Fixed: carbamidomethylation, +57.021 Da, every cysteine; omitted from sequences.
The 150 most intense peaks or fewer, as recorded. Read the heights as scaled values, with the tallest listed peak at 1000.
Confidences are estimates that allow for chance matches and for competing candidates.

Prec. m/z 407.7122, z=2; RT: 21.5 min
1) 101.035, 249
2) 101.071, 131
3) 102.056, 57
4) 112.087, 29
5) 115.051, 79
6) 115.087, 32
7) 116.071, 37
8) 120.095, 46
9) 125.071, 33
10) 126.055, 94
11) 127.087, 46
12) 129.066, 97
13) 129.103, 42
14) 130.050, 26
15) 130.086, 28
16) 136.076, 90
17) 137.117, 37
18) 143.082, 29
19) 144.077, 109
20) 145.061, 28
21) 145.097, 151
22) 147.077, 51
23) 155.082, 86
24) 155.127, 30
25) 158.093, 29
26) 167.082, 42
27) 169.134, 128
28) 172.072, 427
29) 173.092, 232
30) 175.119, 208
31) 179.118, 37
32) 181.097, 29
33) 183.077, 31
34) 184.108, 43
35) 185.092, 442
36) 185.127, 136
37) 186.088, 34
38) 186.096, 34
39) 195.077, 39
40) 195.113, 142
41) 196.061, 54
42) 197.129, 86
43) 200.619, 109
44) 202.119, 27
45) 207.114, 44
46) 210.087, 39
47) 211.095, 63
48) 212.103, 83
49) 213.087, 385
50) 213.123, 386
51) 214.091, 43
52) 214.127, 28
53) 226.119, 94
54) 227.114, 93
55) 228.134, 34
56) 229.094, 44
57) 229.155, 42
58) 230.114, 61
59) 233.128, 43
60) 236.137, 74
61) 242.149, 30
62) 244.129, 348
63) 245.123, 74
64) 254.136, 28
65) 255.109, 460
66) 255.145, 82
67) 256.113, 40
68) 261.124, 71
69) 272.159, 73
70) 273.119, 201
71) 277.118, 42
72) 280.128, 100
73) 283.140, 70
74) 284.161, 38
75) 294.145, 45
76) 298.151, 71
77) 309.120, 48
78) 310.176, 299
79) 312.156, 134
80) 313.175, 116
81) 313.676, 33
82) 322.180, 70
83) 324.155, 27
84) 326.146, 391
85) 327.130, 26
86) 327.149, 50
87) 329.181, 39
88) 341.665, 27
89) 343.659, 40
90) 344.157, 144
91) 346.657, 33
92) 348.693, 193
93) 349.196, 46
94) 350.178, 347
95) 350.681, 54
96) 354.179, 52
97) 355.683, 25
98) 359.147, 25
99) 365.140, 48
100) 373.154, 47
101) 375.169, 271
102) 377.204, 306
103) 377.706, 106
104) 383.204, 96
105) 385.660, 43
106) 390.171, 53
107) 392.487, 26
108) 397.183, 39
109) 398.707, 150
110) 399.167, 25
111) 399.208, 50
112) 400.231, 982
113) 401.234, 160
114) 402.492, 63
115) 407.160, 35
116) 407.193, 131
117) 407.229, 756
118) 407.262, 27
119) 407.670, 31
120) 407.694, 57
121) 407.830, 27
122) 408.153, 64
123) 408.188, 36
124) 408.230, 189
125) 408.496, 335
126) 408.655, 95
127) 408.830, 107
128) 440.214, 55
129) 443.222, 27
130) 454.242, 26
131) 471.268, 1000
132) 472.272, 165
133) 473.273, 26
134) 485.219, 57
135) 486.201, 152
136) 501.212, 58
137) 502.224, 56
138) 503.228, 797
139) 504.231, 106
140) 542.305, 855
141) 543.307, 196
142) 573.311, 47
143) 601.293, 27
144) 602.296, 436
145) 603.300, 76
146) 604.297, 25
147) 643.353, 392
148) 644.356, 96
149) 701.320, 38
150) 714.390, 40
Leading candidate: (+43.01)-GATAAPQR - 99%
Mods: carbamylation on the N-terminus
Chemical formula: C32H55N13O12
Precursor mass error: +0.7 ppm
Share of listed intensity explained: 45%
Bonds covered: 6 of 7
Protein: WW domain-binding protein 11 (WBP11, Q9Y2W2)
Position in protein: 591-598
Taxon: Homo sapiens
Precursor neutral mass: 813.410 Da
Order not shown by the fragments: P6-Q7
Matched peaks: 101.035 = b_1, 101.071 = immonium Q, 112.087 = immonium R-NH3, 115.087 = AA-CO internal, 143.082 = AA internal, 144.077 = a_2, 145.097 = AT-CO internal, 155.082 = AT-H2O internal, 158.093 = y_1-NH3, 172.072 = b_2, 173.092 = AT internal, 175.119 = y_1, 226.119 = PQ internal, 236.137 = y_4 2+, 244.129 = ATA internal, 245.123 = a_3, 255.109 = b_3-H2O, 256.113 = b_3-H2O isotope, 273.119 = b_3, 313.175 = y_6-H2O 2+, 313.676 = y_6-H2O 2+ isotope, 322.180 = y_6 2+, 326.146 = b_4-H2O, 327.149 = b_4-H2O isotope, 344.157 = b_4, 348.693 = y_7-H2O 2+, 349.196 = y_7-H2O 2+ isotope, 383.204 = y_3-NH3, 397.183 = b_5-H2O, 398.707 = p-H2O 2+, 399.208 = p-H2O 2+ isotope, 400.231 = y_3, 401.234 = y_3 isotope, 454.242 = y_4-NH3, 471.268 = y_4, 472.272 = y_4 isotope, 473.273 = y_4 2nd isotope, 542.305 = y_5, 543.307 = y_5 isotope, 643.353 = y_6, 644.356 = y_6 isotope, 714.390 = y_7

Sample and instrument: Origin (species): Homo sapiens. Recorded for this sample: material: cells; strain: 143B.TK- and its rho0 derivative (mixed); method: SILAC labelling, Q Exactive; silac mix: rho0 cells versus parental 143B.TK- cells. The peptides result from digestion with trypsin. Fragmentation = HCD.